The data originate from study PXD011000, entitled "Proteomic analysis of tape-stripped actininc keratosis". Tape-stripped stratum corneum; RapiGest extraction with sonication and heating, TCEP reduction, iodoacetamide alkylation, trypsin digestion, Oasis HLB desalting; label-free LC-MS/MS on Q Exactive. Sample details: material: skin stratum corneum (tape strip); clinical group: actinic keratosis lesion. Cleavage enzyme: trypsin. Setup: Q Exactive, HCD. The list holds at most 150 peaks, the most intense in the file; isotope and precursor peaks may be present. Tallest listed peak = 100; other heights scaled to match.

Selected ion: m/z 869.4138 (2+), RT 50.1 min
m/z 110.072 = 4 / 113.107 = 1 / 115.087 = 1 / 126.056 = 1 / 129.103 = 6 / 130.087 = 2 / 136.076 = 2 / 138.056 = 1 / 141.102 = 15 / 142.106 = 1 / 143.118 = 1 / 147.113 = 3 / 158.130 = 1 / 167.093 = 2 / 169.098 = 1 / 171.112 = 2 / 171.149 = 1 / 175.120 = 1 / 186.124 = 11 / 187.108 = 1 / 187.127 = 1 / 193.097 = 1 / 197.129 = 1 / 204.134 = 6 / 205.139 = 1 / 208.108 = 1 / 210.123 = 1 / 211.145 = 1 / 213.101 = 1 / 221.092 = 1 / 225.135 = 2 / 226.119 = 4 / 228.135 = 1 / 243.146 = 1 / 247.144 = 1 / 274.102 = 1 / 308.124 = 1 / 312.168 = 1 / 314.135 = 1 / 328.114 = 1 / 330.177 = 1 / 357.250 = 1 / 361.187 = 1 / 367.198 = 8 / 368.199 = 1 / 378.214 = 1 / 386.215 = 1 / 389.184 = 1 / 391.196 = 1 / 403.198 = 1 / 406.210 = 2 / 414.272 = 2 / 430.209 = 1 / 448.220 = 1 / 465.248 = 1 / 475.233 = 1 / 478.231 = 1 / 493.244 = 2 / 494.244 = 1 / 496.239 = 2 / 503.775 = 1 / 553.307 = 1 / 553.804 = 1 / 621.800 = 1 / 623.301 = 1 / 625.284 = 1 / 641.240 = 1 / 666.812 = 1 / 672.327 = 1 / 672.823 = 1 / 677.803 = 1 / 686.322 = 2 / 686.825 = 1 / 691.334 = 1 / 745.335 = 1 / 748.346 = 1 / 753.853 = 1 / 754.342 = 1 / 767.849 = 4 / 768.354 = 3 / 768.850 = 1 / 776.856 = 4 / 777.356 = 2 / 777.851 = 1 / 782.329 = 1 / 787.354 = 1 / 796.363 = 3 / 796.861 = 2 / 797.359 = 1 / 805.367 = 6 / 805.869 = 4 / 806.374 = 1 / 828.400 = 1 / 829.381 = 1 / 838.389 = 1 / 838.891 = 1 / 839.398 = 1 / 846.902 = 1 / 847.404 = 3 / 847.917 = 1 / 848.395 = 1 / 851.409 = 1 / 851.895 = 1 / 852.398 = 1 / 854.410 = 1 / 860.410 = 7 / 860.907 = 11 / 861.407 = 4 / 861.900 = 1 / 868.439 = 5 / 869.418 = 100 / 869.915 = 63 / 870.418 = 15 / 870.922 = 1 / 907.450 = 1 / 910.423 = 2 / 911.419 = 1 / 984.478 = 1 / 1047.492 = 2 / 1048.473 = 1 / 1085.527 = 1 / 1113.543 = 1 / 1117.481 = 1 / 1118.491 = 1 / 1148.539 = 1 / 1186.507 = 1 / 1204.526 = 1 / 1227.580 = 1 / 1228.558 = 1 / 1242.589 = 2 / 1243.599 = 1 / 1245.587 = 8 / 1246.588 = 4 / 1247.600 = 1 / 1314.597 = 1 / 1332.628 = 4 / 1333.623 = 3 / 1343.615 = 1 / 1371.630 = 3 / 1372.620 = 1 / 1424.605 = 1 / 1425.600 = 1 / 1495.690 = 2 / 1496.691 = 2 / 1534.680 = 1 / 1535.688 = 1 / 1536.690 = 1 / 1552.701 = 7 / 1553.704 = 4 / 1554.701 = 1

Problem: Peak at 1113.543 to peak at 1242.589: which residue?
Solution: They sit 129.046 apart, and that matches glutamate (E) (residue mass 129.043).

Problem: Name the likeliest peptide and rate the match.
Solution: (cam)-KGYSPTHREEEYGK [90%]

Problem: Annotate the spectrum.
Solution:
  110.072 imm H
  129.103 y1-18
  130.087 y1-17
  136.076 imm Y
  147.113 y1
  158.130 a1
  186.124 b1
  187.108 y2-17
  187.127 b1 iso1
  193.097 internal GY-28
  204.134 y2
  205.139 y2 iso1
  221.092 internal GY
  225.135 b2-18
  226.119 b2-17
  243.146 b2
  308.124 internal GYS
  367.198 y3
  368.199 y3 iso1
  378.214 a3
  389.184 b3-17
  406.210 b3
  465.248 a4
  475.233 b4-18
  478.231 y4-18
  493.244 b4
  494.244 b4 iso1
  496.239 y4
  621.800 b10^2+
  623.301 y10^2+
  625.284 y5
  666.812 y11^2+
  677.803 b11-17^2+
  686.322 b11^2+
  686.825 b11^2+ iso1
  691.334 b6
  748.346 y12^2+
  767.849 b12^2+
  768.354 b12^2+ iso1
  768.850 b12^2+ iso2
  776.856 y13^2+
  777.356 y13^2+ iso1
  777.851 y13^2+ iso2
  787.354 b13-18^2+
  796.363 b13^2+
  796.861 b13^2+ iso1
  797.359 b13^2+ iso2
  828.400 b7
  860.410 precursor-18^2+
  860.907 precursor-17^2+
  861.407 precursor-17^2+ iso1
  869.418 precursor^2+
  869.915 precursor^2+ iso1
  870.418 precursor^2+ iso2
  870.922 precursor^2+ iso3
  910.423 y7
  911.419 y7 iso1
  1047.492 y8
  1113.543 b9
  1148.539 y9
  1227.580 y10-18
  1228.558 y10-17
  1242.589 b10
  1243.599 b10 iso1
  1245.587 y10
  1246.588 y10 iso1
  1247.600 y10 iso2
  1314.597 y11-18
  1332.628 y11
  1333.623 y11 iso1
  1371.630 b11
  1495.690 y12
  1496.691 y12 iso1
  1534.680 b12
  1535.688 b12 iso1
  1536.690 b12 iso2
  1552.701 y13
  1553.704 y13 iso1
  1554.701 y13 iso2